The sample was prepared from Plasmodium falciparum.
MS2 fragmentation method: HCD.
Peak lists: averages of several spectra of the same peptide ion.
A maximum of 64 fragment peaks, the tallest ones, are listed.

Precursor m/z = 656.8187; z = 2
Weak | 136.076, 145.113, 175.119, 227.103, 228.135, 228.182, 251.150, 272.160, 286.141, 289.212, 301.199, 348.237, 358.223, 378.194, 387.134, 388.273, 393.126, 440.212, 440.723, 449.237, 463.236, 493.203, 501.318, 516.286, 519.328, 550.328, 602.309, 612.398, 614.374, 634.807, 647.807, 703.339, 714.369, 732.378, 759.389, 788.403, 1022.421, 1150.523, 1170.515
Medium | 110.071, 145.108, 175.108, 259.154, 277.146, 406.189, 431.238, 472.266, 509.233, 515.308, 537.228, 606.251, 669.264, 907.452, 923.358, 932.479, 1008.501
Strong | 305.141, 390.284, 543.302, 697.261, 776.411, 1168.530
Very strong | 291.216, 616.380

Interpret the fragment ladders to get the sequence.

Converting the precursor at m/z 656.8187 (2+) to neutral mass gives 1311.623 Da.

y-ion series, C-terminus onward, starting at 19.018 (water plus a proton):
y1 291.216: +272.198 = K(+144.10)
y2 390.284: +99.068 = V
y3 519.328: +129.044 = E
y4 616.380: +97.052 = P
y ion 776.411: +160.031 = a gap, perhaps C + G
y ion 907.452: +131.041 = M
y ion 1008.501: +101.049 = T
From the last y ion to the whole peptide (MH+): 304.13 = a gap, perhaps C + G, after taking off the terminal +144.10

The b series goes from the N-terminus, and its starting value is a proton (1.007):
b ion 305.141: +304.134 = a gap, perhaps C + G, after taking off the terminal +144.10
b ion 406.189: +101.048 = T
b ion 537.228: +131.039 = M
b ion 697.261: +160.033 = a gap, perhaps C + G
b ion 923.358: +226.097 = a gap, perhaps E + P
b ion 1022.421: +99.063 = V
What remains between the final b ion and the whole peptide (MH+, less water)? 272.20 = K(+144.10)

Sequence with mass gaps: [304.134 Da]TM[160.033 Da]PEVK[iTRAQ4plex].

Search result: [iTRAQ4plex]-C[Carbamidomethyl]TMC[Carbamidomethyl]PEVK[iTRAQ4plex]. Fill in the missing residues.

Gap 304.134 -> [iTRAQ4plex]-C[Carbamidomethyl] (304.133)
Gap 160.033 -> C[Carbamidomethyl] (160.031)
Peptide mass: 1311.623 Da (calculated).

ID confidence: 99%
Labelled peaks:
y1	291.216
y2	390.284
y3	519.328
y4	616.380
y5	776.411
y6	907.452
y7	1008.501
b1	305.141
b2	406.189
b3	537.228
b4	697.261
b6	923.358
b7	1022.421
y3-18	501.318
y5-17	759.389
a1	277.146
a2	378.194
a3	509.233
a4	669.264
int PE	227.103
int C[Carbamidomethyl]PE	387.134
int TMC[Carbamidomethyl]	393.126
whole tag	145.108